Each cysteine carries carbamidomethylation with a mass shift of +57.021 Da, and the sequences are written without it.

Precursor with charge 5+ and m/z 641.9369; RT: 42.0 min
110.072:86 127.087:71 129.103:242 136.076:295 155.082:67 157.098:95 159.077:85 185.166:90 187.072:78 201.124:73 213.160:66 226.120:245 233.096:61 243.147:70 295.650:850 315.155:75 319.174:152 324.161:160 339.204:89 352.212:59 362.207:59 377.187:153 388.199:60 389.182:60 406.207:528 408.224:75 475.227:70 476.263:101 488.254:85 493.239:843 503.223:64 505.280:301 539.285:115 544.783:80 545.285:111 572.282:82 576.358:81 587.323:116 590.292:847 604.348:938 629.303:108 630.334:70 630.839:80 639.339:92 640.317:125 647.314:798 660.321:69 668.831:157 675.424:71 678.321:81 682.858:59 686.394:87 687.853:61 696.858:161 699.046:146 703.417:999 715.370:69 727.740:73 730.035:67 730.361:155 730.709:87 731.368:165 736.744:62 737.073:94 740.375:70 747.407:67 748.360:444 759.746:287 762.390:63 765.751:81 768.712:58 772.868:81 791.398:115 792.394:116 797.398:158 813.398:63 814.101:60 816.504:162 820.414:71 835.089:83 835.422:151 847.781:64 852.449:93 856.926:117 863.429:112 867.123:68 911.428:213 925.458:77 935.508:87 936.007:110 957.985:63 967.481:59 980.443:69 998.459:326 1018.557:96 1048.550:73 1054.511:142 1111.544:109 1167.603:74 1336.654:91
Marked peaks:
m/z 319.17: y3 +SGR
m/z 493.24: y5 +SS
m/z 590.29: y6 +P
m/z 295.65: y6²⁺
m/z 647.31: y7 +G
m/z 324.16: y7²⁺
m/z 748.36: y8 +T
m/z 911.43: y9 +Y
m/z 998.46: y10 +S
m/z 1111.54: y11 +I
m/z 1336.65: y13 +PQ
m/z 668.83: y13²⁺
m/z 856.93: y17²⁺
m/z 925.46: y18²⁺ +H
m/z 730.04: y22³⁺
m/z 797.40: y24³⁺ +SD
m/z 835.09: y25³⁺ +L
m/z 243.15: b2 +KN
m/z 406.21: b3 +Y
m/z 505.28: b4 +V
m/z 604.35: b5 +V
m/z 703.42: b6 +V
m/z 352.21: b6²⁺
m/z 816.50: b7 +L
m/z 1018.56: b9 +SD
m/z 747.41: b14²⁺
m/z 935.51: b18²⁺
m/z 699.05: b20³⁺ +PQ
m/z 736.74: b21³⁺ +I
m/z 765.75: b22³⁺ +S
m/z 475.23: y5-H2O
m/z 572.28: y6-H2O
m/z 629.30: y7-H2O
m/z 315.16: y7-H2O²⁺
m/z 980.44: y10-H2O
m/z 660.32: y13-NH3²⁺
m/z 226.12: b2-NH3
m/z 388.20: b3-H2O
m/z 389.18: b3-NH3
m/z 488.25: b4-NH3
m/z 587.32: b5-NH3
m/z 686.39: b6-NH3
m/z 675.42: a6
m/z 127.09: internal-GP-CO
m/z 155.08: internal-GP
m/z 159.08: internal-TG
m/z 185.17: internal-VL-CO
m/z 201.12: internal-LS
m/z 213.16: internal-VL
m/z 339.20: internal-PQI
m/z 362.21: internal-YVV
m/z 377.19: internal-NYV
m/z 110.07: H immonium
m/z 136.08: Y immonium
m/z 737.07: b21³⁺ 13C
m/z 835.42: y25³⁺ 13C
m/z 936.01: b18²⁺ 13C
Best candidate: KNYVVVLSDGPALHPAHAPQISYTGPSSSGR, firm, 99%
Mods: none | Formula: C142H221N41O44 | Monoisotopic mass: 3204.6316 Da | Intensity explained: 74% | Bonds covered: 18 of 30 | Protein match: Cytoplasmic protein NCK2 (NCK2, O43639) | Location: 249-279 | Observed mass: 3204.648 Da

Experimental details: organism=Homo sapiens. Peptide fragmentation: HCD.